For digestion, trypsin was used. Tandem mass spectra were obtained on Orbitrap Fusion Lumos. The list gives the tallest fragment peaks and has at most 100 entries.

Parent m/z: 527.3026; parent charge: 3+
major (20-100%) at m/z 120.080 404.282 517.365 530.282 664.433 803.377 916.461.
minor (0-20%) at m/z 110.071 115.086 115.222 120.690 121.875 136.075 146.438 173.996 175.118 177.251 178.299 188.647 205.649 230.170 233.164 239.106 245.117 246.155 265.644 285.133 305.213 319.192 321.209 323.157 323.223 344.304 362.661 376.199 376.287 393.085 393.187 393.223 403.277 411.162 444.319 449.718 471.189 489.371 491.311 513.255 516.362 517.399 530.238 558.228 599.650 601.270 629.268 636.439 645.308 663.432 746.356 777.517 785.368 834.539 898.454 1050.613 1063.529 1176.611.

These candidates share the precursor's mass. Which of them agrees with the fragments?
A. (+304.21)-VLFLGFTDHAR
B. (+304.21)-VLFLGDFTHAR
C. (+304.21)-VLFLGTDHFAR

Best fit: C

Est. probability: 0.99
Marked peaks:
- 517.365: b2
- 803.377: y7
- 664.433: b3
- 120.080: imm. F
- 404.282: b1
- 530.282: y4
- 916.461: y8
- 265.644: y4^2
- 393.223: y3
- 746.356: y6
- 376.287: a1
- 110.071: imm. H
- 175.118: y1
- 645.308: y5
- 636.439: a3
- 785.368: y7-18
- 1063.529: y9
- 1176.611: y10
- 246.155: y2
- 898.454: y8-18
- 305.213: intact tag
- 393.187: y7-18^2
- 489.371: a2
- 777.517: b4
- 323.157: y5^2
- 834.539: b5
- 513.255: y4-17
- 1050.613: b7
- 411.162: internal GTDH
- 285.133: internal HF
- 376.199: y3-17